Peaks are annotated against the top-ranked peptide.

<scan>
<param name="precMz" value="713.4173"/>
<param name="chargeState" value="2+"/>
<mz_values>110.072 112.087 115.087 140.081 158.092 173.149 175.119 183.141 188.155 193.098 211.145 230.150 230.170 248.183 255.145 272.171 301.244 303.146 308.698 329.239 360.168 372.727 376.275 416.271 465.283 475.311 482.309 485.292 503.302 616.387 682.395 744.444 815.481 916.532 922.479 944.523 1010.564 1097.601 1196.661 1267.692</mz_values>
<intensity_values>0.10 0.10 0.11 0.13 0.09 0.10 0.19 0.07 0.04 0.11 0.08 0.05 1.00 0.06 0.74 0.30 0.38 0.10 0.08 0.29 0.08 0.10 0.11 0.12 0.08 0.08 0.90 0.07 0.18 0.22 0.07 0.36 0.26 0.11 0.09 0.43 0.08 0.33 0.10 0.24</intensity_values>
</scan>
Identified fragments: y1 +R = 175.119 | y2 +P = 272.171 | y4 +PL = 482.309 | y6 +AE = 682.395 | y9 +SLQ = 1010.564 | y10 +S = 1097.601 | b1 +(+229.16)-V = 329.239 | b2 +S = 416.271 | b3 +S = 503.302 | b4 +L = 616.387 | b5 +Q = 744.444 | b6 +A = 815.481 | b7 +E = 944.523 | y1-NH3 = 158.092 | y2-NH3 = 255.145 | y4-NH3 = 465.283 | b3-H2O = 485.292 | a1 = 301.244 | a3 = 475.311 | a7 = 916.532 | int. PL = 211.145 | Imm-R-NH3 = 112.087 | intact tag = 230.170
Putative IDs: {"(+229.16)-VSSLQAEPLPR": "secure"}
Mods: a TMT 6/10/11-plex tag on the N-terminus; Chemical formula: C60[13C]4H109N16[15N]O19; Intensity explained: 79%; Bonds covered: 9 of 10; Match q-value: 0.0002; Organism: Homo sapiens; Precursor neutral mass: 1424.820 Da; Residues whose order the peaks leave open: P8-L9

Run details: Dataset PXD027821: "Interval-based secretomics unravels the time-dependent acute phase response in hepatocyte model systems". The origin of the sample is Homo sapiens. Recorded for this sample: material: secretome (cell culture supernatant). Digest: trypsin. Instrument of acquisition: Q Exactive.